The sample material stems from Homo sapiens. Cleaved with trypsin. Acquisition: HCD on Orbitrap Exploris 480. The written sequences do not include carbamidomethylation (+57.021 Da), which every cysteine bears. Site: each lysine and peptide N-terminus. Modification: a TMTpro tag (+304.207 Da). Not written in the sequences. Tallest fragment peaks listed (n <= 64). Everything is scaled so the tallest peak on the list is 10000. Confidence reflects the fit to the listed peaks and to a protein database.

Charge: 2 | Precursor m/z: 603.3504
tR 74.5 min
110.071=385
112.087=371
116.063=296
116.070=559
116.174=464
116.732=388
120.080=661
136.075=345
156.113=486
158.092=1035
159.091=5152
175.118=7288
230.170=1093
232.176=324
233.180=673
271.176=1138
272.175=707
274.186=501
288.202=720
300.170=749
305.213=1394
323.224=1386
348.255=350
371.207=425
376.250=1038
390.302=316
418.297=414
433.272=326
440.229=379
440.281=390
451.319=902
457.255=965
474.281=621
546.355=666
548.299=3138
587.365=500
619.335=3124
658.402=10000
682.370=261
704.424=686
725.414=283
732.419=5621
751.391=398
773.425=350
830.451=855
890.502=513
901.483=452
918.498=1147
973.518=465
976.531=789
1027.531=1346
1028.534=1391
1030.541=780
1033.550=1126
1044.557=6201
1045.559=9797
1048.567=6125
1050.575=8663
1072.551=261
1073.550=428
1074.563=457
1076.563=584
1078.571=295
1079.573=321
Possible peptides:
1. AGDALWLR (99%)
Molecular formula: C49[13C]7H89N13[15N]2O14 | Calculated mass: 1204.6889 Da | Precursor error: -2.2 ppm | Bonds covered: 7 of 7 | Source protein: Fermitin family homolog 3 (FERMT3, Q86UX7) | Position in protein: 243-250 | Measured neutral mass: 1204.686 Da
Annotation:
| m/z | ion |
|---|---|
| 112.09 | imm R-NH3 |
| 158.09 | y1-NH3 |
| 159.09 | imm W |
| 175.12 | y1 |
| 271.18 | y2-NH3 |
| 272.18 | internal LW-CO |
| 288.20 | y2 |
| 300.17 | internal LW |
| 305.21 | cleaved tag |
| 348.26 | a1 |
| 371.21 | internal ALW |
| 376.25 | b1 |
| 433.27 | b2 |
| 457.26 | y3-NH3 |
| 474.28 | y3 |
| 548.30 | b3 |
| 587.37 | y4 |
| 619.34 | b4 |
| 658.40 | y5 |
| 704.42 | a5 |
| 732.42 | b5 |
| 773.43 | y6 |
| 830.45 | y7 |
| 890.50 | a6 |
| 918.50 | b6 |